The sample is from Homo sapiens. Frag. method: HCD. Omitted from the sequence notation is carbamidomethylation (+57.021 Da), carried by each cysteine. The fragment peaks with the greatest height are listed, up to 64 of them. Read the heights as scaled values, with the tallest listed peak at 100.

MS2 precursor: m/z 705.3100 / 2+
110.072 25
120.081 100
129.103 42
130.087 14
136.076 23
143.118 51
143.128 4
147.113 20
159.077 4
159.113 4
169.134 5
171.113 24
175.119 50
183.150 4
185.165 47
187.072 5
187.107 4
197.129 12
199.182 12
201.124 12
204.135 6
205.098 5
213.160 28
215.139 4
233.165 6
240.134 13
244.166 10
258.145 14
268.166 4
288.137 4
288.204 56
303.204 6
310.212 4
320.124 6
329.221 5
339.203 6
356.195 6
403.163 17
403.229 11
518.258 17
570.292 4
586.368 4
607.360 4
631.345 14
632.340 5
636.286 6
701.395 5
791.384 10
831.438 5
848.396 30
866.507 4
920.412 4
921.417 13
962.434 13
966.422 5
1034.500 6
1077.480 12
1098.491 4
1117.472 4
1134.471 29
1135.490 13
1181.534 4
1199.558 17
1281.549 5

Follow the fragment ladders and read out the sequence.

Precursor m/z 705.3100 at 2+ works out to 1408.605 Da neutral mass.

In the y series, reading runs from the C-terminus and begins at water plus a proton (19.018):
y1 175.119: +156.101 = R
y2 288.204: +113.085 = L/I
y3 403.229: +115.025 = D
y4 518.258: +115.029 = D
y5 631.345: +113.087 = L/I
y6 791.384: +160.039 = C(+57.02)
y7 848.396: +57.012 = G
y8 962.434: +114.038 = N
y9 1077.480: +115.046 = D
MH+ exceeds the last y ion by 332.13, corresponding to unidentified residues

These singly charged ions give only part of the sequence: (332.13 Da)DNGCLDDLR. Each L may be isoleucine.

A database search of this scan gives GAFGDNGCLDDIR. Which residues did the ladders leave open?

GAFG accounts for the 332.13 gap (calc. 332.148).
The whole peptide comes to 1408.604 Da, against 1408.605 measured.

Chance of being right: 0.99
Matched peaks: 120.08: immonium F | 288.20: y(2) | 175.12: y(1) | 848.40: y(7) | 1134.47: y(10) | 518.26: y(4) | 631.35: y(5) | 962.43: y(8) | 1077.48: y(9) | 403.23: y(3) | 791.38: y(6) | 320.12: int(FGD) | 1281.55: y(11) | 1117.47: y(10)-NH3